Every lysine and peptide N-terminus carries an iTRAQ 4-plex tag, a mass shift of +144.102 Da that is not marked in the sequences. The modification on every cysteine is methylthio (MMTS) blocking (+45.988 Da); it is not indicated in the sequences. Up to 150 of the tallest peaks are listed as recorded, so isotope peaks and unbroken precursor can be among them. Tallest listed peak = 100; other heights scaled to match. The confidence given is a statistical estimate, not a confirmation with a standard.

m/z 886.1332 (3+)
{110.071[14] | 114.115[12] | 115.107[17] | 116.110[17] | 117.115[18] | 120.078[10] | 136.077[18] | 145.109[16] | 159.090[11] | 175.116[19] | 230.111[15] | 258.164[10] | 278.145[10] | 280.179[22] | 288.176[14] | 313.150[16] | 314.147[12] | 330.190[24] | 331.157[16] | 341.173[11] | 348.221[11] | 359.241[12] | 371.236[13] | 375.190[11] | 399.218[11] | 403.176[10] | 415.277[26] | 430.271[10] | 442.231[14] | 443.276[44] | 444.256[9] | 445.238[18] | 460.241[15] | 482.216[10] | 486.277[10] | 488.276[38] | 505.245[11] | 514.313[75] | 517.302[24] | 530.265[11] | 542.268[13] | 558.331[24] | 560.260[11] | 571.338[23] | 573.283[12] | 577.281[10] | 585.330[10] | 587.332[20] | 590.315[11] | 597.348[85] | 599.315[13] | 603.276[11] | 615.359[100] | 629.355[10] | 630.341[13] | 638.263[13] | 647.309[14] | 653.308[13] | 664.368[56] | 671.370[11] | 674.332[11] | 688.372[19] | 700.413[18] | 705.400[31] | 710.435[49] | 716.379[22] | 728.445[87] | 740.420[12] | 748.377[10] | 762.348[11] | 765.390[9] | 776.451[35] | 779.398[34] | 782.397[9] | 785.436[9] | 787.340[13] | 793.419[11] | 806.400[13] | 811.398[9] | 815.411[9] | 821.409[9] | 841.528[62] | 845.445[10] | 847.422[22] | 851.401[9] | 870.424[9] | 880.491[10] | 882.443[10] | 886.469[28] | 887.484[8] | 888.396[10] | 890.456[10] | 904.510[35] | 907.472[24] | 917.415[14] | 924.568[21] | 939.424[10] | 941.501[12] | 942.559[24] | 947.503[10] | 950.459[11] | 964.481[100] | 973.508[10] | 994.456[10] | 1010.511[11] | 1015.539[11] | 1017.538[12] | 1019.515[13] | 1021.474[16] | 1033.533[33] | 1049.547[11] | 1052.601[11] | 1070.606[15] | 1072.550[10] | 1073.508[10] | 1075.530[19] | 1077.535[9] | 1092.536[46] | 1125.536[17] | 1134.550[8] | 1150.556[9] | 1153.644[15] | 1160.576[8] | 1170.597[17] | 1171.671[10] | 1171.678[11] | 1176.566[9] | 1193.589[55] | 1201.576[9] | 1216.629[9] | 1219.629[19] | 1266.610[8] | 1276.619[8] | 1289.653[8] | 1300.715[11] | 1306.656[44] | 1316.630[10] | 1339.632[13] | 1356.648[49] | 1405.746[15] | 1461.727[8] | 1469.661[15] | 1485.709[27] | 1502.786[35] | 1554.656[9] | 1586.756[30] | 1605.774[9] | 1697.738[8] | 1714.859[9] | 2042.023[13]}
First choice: GAGLATIITQTEYTQGQDFSAALR - very high
Elemental formula: C113[13C]3H186N31[15N]O39; Calculated monoisotopic mass: 2655.3626 Da; Error: +5.7 ppm; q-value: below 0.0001; Protein: HAD family hydrolase (DN052_01070, A0A2W1KIW5); Organism: Acidithiobacillus ferrooxidans
Fragment matches: 114.115 tag reporter, 115.107 tag reporter, 116.110 tag reporter, 117.115 tag reporter, 120.078 immonium F, 136.077 immonium Y, 145.109 whole tag, 175.116 y1, 230.111 internal-TQ, 314.147 internal-QGQ, 330.190 b3, 359.241 y3, 415.277 a4, 430.271 y4, 443.276 b4, 445.238 y8-H2O^2, 514.313 b5, 517.302 y5, 597.348 b6-H2O, 615.359 b6, 664.368 y6, 710.435 b7-H2O, 728.445 b7, 779.398 y7, 841.528 b8, 907.472 y8, 924.568 b9-H2O, 942.559 b9, 964.481 y9, 1075.530 y10-NH3, 1092.536 y10, 1171.678 b11, 1176.566 y11-NH3, 1193.589 y11, 1219.629 y23-NH3^2, 1300.715 b12, 1339.632 y12-NH3, 1356.648 y12, 1485.709 y13, 1586.756 y14, 2042.023 y18

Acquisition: Organism: Acidithiobacillus ferrooxidans ATCC 53993. Digestion protease: trypsin. Recorded on TripleTOF 5600.